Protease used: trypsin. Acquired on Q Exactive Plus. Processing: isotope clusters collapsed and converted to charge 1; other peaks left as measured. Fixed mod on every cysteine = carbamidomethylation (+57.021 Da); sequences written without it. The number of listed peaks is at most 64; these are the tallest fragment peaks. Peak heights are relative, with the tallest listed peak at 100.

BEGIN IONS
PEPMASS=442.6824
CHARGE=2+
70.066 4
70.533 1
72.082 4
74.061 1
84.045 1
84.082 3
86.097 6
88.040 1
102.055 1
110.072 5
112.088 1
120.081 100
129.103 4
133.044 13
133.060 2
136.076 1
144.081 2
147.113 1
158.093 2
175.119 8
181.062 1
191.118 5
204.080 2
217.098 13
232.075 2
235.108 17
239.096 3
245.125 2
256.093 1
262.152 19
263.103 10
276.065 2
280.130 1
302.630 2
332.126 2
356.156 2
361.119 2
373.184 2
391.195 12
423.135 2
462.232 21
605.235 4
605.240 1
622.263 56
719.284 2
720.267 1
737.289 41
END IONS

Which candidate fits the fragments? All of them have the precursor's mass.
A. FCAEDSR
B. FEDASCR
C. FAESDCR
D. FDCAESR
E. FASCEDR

D
Matched b and y ion counts: 3 for A, 2 for B, 2 for C, 8 for D and 2 for E.

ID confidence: secure, 99%
Annotated peaks:
| m/z | ion |
|---|---|
| 84.045 | imm. E-H2O |
| 88.040 | imm. D |
| 102.055 | imm. E |
| 112.088 | imm. R-NH3 |
| 120.081 | imm. F |
| 133.044 | imm. C(cam) |
| 158.093 | y1-NH3 |
| 175.119 | y1 |
| 204.080 | int CA-CO |
| 232.075 | int CA |
| 235.108 | a2 |
| 245.125 | y2-NH3 |
| 262.152 | y2 |
| 263.103 | b2 |
| 276.065 | int DC |
| 302.630 | y5-H2O^2 |
| 361.119 | int CAE |
| 373.184 | y3-H2O |
| 391.195 | y3 |
| 423.135 | b3 |
| 462.232 | y4 |
| 605.235 | y5-NH3 |
| 622.263 | y5 |
| 719.284 | y6-H2O |
| 720.267 | y6-NH3 |
| 737.289 | y6 |